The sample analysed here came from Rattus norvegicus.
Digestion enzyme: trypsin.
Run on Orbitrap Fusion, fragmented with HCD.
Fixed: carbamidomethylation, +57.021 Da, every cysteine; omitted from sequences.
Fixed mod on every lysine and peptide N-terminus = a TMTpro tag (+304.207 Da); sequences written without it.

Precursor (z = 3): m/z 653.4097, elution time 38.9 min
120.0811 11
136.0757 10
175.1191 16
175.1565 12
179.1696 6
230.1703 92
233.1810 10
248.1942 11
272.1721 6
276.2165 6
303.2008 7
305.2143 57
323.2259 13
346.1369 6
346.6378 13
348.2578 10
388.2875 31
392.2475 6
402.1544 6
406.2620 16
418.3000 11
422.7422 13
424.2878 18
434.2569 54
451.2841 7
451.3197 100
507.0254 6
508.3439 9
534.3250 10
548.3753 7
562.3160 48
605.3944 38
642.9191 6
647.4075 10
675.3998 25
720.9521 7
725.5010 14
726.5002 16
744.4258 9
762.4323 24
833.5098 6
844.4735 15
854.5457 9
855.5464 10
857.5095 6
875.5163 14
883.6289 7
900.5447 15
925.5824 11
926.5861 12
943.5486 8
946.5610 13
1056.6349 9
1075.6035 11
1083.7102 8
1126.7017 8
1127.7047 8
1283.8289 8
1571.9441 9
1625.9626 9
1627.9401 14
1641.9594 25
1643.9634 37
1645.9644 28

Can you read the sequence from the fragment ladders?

The precursor ion at m/z 653.4097 carries charge 3+, so its neutral mass is 1957.207 Da.

y fragments, read from the C-terminus, starting with one water and one proton (19.018):
y1 451.3197: +432.3019 = K(+304.21)
y2 883.6289: +432.3092 = K(+304.21)
y4 1083.7102: +200.0813 = a gap consistent with A + E
y6 1283.8289: +200.1187 = a gap consistent with L/I + S, or T + V
Subtracting the last y ion from MH+: 674.39 = a gap, not read here

Take a proton (1.007) as the start and read the b series from the N-terminus:
b1 434.2569: +433.2496 = E with the terminal +304.21
b2 562.3160: +128.0591 = Q
b3 675.3998: +113.0838 = L/I
b4 762.4323: +87.0325 = S
b5 875.5163: +113.0840 = L/I
b6 946.5610: +71.0447 = A
b7 1075.6035: +129.0425 = E
The gap from the last b ion to the whole peptide (MH+, less water) is 864.60, which corresponds to perhaps K(+304.21) + K(+304.21)

This spectrum was matched to EQISLAEKK, which has a computed mass of 1957.203 Da. These steps cannot tell L from I.

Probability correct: 99%
Ions assigned:
451.32,y1
305.21,whole tag
434.26,b1
562.32,b2
675.40,b3
762.43,b4
406.26,a1
875.52,b5
946.56,b6
1075.60,b7
534.33,a2
647.41,parent-H2O+++
744.43,b4-H2O
1083.71,y4
1283.83,y6
883.63,y2
857.51,b5-H2O